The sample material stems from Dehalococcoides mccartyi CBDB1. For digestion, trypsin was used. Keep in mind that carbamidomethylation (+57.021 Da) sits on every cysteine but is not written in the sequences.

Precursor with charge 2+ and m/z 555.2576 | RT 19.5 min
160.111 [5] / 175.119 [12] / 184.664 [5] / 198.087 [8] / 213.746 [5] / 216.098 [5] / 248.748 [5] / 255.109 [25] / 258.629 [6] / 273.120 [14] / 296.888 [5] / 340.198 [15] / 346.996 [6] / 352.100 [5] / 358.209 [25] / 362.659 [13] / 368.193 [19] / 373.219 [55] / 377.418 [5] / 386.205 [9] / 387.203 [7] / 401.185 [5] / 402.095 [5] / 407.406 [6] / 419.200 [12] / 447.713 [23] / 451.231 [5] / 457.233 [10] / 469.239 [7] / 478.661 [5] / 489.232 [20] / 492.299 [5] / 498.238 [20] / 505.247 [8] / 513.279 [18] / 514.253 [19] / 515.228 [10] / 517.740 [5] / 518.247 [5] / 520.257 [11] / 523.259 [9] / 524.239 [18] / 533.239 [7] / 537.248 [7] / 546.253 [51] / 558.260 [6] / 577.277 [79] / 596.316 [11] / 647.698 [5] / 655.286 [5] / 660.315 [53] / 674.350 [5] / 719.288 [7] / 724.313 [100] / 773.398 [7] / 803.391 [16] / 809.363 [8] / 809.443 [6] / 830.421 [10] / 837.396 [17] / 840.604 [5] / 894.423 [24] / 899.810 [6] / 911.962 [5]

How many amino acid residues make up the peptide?
Residues: 11.

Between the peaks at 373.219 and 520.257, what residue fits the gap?
The match is methionine (M) with oxidation: gap 147.038, residue mass 147.035.

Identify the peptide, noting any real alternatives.
GGTGIM[Oxidation]GM[Oxidation]PTR (firm, 99%)

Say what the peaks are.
{"y(1)": 175.119, "b(3)-18": 198.087, "b(3)": 216.098, "b(4)-18": 255.109, "b(4)": 273.120, "internal M[Oxidation]GM[Oxidation]": 352.100, "a(5)": 358.209, "y(6)^2": 362.659, "b(5)-18": 368.193, "y(3)": 373.219, "b(5)": 386.205, "y(7)-64^2": 387.203, "y(7)^2": 419.200, "y(8)^2": 447.713, "b(6)-64": 469.239, "y(9)-18^2": 489.232, "y(9)^2": 498.238, "a(6)": 505.247, "y(5)-64": 513.279, "b(6)-18": 515.228, "y(10)-18^2": 517.740, "y(4)": 520.257, "prec-64^2": 523.259, "b(6)": 533.239, "prec-18^2": 546.253, "y(5)": 577.277, "y(6)-64": 660.315, "b(8)-18": 719.288, "y(6)": 724.313, "y(7)-64": 773.398, "y(8)-64": 830.421, "y(7)": 837.396, "y(8)": 894.423}

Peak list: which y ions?
y1, y3, y4, y5, y6, y7, y8 and y9.

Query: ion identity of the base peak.
m/z 724.313 represents y(6), namely the last 6 residues (MGMPTR), charge 1+.

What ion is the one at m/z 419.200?
m/z 419.200, ion y(7)^2, the last 7 residues (IMGMPTR), charge 2+.